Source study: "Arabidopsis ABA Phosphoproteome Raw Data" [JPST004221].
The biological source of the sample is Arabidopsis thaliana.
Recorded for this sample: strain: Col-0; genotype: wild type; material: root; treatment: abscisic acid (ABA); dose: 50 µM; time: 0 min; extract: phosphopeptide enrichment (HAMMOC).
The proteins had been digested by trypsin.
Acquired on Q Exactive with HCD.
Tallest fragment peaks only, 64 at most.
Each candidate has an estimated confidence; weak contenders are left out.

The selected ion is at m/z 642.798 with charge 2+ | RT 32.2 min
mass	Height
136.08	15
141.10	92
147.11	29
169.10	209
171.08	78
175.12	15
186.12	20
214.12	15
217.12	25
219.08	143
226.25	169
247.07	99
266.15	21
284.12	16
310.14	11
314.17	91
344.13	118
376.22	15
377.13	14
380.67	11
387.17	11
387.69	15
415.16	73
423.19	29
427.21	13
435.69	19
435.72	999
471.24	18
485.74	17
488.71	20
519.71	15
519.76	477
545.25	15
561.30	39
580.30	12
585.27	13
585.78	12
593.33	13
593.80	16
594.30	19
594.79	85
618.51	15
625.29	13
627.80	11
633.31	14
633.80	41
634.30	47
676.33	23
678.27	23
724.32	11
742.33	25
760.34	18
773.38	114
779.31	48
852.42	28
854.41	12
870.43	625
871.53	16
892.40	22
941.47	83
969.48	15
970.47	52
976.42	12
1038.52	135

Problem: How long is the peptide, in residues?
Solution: 12 amino acid residues.

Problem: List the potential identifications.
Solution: DMPAPPDGQTQK
Estimated confidence: confident
Next best: none close

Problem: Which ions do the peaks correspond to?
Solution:
- y8^2, 435.72
- y8, 870.43
- y10^2, 519.76
- internal PA, 169.10
- a2, 219.08
- y10, 1038.52
- b3, 344.13
- y7, 773.38
- b2, 247.07
- internal PA-CO, 141.10
- y9, 941.47
- b4, 415.16
- precursor-H2O^2 13C, 634.30
- precursor-H2O^2, 633.80
- y5, 561.30
- y1, 147.11
- y8-H2O, 852.42
- y6, 676.33
- internal PAP, 266.15
- y9^2, 471.24
- y3, 376.22
- y8-NH3^2, 427.21
- internal PPD, 310.14
- a4, 387.17

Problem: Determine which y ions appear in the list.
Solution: y1, y3, y5, y6, y7, y8, y9 and y10.